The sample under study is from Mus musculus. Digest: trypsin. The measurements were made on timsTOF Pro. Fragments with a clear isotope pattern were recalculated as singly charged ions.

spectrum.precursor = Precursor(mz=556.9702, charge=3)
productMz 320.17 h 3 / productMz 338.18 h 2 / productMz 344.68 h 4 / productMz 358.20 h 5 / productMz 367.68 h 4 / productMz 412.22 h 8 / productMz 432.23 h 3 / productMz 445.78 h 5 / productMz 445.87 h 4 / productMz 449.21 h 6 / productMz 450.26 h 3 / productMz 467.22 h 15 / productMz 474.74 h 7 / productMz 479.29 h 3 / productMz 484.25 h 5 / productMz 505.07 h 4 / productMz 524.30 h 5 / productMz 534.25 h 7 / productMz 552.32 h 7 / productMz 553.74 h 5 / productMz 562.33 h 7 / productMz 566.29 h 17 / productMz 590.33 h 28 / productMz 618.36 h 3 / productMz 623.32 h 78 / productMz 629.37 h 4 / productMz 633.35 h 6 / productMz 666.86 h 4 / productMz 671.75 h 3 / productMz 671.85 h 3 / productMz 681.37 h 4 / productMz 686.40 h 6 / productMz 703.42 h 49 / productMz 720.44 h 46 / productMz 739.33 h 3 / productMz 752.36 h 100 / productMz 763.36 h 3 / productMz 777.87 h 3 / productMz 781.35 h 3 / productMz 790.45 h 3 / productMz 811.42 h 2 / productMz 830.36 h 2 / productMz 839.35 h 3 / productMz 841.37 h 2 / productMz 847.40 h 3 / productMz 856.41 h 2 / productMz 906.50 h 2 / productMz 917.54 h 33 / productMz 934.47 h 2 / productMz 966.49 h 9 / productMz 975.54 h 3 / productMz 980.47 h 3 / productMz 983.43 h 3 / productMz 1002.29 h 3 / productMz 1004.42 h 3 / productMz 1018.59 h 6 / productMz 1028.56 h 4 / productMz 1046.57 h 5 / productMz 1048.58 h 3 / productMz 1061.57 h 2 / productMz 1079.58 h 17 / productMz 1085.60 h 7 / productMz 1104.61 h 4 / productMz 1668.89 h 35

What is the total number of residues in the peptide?
The peptide has 13 residues.

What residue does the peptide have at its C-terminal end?
Arginine, i.e. R.

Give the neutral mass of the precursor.
1667.889 Da. Working: subtract the proton mass 1.00728 from the m/z, then multiply by 3.

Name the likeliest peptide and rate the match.
KQSFVLK[hydroxyisobutyryl]EGVEYR
Certainty: 90%

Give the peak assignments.
320.17  y2-H2O
338.18  y2
367.68  y6-H2O^2
449.21  y3-H2O
450.26  b7-H2O^2
467.22  y3
474.74  y7-H2O^2
552.32  b9^2
562.33  a5
566.29  y4
590.33  b5
623.32  y5
703.42  b6
752.36  y6
917.54  b7
966.49  y7
1061.57  y8-H2O
1079.58  y8
1085.60  b9-H2O
1668.89  prec

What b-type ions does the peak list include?
b5, b6, b7 and b9.